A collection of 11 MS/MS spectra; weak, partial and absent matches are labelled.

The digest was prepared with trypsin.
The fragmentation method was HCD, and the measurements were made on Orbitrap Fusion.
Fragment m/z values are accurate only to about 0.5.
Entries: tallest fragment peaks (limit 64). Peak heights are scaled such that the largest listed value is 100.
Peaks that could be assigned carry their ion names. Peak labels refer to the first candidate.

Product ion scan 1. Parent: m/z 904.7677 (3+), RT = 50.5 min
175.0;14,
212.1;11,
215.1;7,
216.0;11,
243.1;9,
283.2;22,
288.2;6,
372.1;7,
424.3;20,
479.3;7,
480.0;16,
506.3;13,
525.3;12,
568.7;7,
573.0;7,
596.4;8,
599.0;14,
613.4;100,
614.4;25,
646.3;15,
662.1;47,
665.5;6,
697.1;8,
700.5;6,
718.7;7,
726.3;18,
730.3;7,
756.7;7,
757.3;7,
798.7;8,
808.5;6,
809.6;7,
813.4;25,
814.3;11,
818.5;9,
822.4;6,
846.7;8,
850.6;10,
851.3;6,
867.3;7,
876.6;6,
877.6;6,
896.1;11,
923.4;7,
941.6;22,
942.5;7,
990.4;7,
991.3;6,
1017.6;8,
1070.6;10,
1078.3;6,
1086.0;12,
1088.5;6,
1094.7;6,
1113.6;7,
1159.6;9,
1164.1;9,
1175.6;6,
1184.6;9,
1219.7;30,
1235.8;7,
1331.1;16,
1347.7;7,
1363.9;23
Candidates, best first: unknown
Measured neutral mass: 2711.281 Da

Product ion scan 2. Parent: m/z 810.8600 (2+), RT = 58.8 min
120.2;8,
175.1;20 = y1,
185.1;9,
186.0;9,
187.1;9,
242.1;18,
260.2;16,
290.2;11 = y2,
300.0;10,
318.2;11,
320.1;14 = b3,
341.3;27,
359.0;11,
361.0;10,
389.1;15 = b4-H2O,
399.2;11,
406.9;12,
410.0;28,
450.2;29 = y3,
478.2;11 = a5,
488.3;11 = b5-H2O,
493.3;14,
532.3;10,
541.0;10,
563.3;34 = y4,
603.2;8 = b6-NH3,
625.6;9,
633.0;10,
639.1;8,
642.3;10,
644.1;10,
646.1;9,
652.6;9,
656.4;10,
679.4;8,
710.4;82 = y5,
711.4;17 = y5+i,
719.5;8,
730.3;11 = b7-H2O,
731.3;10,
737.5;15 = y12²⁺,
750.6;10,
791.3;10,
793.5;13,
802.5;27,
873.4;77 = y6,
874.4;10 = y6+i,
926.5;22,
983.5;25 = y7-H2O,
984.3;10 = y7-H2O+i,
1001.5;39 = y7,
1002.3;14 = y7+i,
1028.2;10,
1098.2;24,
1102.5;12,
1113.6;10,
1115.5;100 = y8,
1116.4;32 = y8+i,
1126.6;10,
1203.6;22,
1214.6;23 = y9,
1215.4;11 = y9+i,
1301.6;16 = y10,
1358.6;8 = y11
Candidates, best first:
1) FN(+0.98)GSVNQYFLC(+57.02)DR	98%
Measured neutral mass: 1619.705 Da

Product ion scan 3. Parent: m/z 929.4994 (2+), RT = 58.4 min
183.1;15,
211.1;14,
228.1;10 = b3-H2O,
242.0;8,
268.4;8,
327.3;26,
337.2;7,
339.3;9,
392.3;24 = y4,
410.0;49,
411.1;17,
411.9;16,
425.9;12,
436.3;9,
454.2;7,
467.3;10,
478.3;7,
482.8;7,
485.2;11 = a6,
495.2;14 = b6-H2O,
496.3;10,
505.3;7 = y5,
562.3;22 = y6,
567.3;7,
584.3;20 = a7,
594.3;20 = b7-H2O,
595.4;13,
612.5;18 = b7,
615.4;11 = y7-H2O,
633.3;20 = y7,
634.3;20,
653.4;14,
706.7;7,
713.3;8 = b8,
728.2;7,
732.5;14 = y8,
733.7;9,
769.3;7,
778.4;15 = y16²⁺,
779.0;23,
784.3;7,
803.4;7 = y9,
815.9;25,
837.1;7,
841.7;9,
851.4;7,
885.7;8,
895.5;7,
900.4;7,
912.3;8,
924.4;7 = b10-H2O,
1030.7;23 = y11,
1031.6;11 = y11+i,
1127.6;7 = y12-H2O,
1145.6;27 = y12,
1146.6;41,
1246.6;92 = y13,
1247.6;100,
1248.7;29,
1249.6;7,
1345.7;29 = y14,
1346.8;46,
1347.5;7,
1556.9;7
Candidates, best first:
1) GTSGPIVTN(+0.98)NLAVAGLSTGK	60%
2) GTSGPIVTNN(+0.98)LAVAGLSTGK	35%
Localization is not certain.
Measured neutral mass: 1856.984 Da

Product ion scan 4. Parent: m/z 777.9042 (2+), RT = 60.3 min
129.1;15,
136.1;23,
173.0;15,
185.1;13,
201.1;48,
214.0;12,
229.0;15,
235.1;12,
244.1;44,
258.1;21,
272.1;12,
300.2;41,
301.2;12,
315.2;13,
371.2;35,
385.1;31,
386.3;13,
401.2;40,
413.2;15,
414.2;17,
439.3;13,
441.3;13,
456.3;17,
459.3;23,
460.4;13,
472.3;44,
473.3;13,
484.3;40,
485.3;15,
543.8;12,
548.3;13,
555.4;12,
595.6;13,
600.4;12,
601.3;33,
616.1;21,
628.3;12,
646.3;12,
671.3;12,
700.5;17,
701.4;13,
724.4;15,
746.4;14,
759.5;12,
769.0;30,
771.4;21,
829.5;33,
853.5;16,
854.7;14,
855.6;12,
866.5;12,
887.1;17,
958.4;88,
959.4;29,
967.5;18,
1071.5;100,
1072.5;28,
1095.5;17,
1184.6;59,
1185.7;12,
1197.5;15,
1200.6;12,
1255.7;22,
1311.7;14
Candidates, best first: not identified
Measured neutral mass: 1553.794 Da

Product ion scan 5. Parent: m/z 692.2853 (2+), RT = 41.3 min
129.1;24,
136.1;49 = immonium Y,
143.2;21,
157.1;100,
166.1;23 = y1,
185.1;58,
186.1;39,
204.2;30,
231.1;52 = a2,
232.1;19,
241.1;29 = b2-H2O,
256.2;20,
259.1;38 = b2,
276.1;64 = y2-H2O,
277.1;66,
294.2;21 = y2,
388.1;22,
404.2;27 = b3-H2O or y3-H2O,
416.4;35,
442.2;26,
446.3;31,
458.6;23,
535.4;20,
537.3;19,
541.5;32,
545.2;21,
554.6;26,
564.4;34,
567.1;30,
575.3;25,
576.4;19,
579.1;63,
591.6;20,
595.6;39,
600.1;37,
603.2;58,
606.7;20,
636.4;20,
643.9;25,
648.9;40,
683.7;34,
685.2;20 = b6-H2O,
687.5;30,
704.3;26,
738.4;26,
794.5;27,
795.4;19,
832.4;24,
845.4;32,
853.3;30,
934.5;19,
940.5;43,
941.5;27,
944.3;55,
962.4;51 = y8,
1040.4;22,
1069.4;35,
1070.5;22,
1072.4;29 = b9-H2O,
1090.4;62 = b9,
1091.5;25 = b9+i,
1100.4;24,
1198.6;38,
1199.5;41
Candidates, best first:
1) EEYGSHC(+57.02)VQQF	85%
2) another sequence or form	15%
Measured neutral mass: 1382.556 Da

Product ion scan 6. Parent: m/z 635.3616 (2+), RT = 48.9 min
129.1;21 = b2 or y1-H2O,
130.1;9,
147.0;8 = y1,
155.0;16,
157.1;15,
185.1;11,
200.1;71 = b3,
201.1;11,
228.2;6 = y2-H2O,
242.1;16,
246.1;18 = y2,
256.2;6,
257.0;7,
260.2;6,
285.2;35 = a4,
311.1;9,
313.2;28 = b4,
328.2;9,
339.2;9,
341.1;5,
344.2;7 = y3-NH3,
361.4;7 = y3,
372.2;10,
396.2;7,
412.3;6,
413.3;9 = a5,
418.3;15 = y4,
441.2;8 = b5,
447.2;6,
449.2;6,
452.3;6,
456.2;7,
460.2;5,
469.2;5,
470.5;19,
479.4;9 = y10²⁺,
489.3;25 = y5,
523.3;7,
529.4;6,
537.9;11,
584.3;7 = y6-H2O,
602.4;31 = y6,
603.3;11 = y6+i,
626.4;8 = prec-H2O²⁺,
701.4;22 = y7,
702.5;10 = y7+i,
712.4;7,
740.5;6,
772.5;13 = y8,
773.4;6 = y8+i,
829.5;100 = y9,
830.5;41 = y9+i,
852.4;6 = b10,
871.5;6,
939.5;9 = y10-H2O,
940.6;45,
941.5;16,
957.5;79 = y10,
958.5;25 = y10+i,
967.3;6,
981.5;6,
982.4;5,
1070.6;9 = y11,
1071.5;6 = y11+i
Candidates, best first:
1) GAAIQGAVLAGDVK	99%
Measured neutral mass: 1268.709 Da

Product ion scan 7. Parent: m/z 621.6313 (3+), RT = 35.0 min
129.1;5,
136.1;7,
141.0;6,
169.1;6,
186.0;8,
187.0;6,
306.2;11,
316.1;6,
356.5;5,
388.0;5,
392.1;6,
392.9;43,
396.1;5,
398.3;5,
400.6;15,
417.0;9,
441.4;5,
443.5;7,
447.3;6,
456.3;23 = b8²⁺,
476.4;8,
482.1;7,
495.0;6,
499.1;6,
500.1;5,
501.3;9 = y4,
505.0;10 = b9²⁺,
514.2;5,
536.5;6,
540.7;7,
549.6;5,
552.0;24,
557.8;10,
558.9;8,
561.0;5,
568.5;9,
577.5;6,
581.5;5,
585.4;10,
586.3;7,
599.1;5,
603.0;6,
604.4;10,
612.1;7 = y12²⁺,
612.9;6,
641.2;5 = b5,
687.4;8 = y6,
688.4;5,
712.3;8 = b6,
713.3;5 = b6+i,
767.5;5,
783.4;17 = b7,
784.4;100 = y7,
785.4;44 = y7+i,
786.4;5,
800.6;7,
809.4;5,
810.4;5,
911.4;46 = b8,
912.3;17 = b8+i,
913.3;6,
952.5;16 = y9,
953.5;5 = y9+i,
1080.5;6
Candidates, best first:
1) C(+71.04)EEHAAAQPAPGEVQVR	65%
2) another sequence or form	35%
Measured neutral mass: 1861.872 Da

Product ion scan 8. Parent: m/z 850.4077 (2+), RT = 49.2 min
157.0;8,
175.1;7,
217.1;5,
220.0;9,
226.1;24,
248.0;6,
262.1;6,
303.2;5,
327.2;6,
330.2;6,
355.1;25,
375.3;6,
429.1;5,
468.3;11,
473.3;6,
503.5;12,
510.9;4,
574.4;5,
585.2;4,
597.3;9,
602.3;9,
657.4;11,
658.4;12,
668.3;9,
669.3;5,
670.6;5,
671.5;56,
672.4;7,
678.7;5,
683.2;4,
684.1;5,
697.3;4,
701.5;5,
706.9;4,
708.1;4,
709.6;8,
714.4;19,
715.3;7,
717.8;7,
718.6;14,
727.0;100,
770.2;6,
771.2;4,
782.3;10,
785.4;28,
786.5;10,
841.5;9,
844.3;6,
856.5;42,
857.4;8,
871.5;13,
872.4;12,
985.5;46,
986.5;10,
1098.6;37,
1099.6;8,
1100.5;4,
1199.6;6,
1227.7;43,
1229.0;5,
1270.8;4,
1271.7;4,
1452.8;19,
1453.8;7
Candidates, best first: no peptide assigned
Measured neutral mass: 1698.801 Da

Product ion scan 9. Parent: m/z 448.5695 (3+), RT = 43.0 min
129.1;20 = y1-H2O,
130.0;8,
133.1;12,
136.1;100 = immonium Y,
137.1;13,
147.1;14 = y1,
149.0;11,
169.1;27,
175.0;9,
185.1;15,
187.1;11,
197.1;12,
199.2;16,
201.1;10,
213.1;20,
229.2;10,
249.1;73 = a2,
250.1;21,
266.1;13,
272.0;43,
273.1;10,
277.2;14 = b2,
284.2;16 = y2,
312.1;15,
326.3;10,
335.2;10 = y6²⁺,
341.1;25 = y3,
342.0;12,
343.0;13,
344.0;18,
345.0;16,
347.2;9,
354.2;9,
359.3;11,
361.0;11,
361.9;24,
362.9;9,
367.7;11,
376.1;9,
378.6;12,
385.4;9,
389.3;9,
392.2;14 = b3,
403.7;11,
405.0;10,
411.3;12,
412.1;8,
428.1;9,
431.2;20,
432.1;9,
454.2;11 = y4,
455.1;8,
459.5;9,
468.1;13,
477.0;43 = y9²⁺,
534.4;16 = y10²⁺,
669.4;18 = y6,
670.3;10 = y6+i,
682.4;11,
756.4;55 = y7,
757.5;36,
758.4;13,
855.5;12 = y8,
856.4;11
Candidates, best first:
1) YIDPVSSQIGHK	99%
Measured neutral mass: 1342.687 Da

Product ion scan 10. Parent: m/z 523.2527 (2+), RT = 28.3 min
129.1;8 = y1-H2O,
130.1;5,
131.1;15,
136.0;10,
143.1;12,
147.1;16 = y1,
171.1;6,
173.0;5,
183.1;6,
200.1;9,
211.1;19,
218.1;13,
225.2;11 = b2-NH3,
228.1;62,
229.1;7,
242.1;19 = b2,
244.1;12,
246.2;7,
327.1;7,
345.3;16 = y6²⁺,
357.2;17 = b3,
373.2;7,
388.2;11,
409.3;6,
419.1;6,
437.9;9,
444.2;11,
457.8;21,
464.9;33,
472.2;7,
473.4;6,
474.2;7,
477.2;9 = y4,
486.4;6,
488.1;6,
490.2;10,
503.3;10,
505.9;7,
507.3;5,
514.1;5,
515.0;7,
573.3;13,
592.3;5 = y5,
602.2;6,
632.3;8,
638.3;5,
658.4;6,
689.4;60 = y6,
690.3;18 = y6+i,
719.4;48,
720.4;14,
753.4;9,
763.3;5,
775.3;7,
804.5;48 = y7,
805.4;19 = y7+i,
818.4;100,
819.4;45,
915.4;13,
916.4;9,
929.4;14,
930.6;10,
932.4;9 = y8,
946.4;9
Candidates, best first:
1) IQDPDC(+71.04)VGK	70%
2) another sequence or form	30%
Measured neutral mass: 1044.491 Da

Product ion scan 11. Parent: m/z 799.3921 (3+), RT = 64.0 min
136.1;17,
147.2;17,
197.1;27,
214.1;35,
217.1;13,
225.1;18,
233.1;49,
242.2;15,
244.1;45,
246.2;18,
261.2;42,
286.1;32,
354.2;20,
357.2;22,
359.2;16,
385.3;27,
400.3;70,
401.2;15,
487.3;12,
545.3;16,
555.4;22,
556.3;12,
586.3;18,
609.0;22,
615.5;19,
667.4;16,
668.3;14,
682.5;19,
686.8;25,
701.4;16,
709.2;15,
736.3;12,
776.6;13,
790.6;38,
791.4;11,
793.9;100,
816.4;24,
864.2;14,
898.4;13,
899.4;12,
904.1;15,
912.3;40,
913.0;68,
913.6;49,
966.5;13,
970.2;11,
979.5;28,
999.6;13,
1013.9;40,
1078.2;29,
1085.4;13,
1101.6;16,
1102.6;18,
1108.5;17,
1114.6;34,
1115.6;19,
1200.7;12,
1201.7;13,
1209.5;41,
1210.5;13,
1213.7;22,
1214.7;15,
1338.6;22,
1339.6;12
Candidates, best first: unidentified
Measured neutral mass: 2395.154 Da